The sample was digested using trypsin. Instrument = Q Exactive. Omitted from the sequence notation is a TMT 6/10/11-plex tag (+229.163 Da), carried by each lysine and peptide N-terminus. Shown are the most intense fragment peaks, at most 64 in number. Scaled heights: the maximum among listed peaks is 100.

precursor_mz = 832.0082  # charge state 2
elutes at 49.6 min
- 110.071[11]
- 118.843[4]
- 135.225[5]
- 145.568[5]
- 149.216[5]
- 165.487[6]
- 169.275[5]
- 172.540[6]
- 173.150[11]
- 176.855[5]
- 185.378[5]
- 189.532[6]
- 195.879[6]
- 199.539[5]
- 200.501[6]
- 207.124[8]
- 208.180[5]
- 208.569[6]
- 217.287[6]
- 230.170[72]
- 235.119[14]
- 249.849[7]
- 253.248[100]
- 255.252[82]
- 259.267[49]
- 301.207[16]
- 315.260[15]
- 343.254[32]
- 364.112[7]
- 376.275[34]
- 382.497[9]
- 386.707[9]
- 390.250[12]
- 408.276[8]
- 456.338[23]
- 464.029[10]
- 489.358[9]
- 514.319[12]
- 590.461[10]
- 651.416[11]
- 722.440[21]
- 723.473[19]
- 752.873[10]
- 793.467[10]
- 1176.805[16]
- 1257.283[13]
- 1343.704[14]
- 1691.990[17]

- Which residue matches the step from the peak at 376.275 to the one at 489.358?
  gap=113.083; residue=leucine or isoleucine (L/I); residue mass=113.084

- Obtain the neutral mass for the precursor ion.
  The expression (m/z − 1.00728) × 2 evaluates to 1662.002 Da.

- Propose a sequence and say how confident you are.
  LIHEAFPHIK
P(correct): 99%

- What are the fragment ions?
  imm H (110.071), whole tag (230.170), a1 (315.260), b1 (343.254), y1 (376.275), b2 (456.338), y2 (489.358), b4 (722.440), y4 (723.473)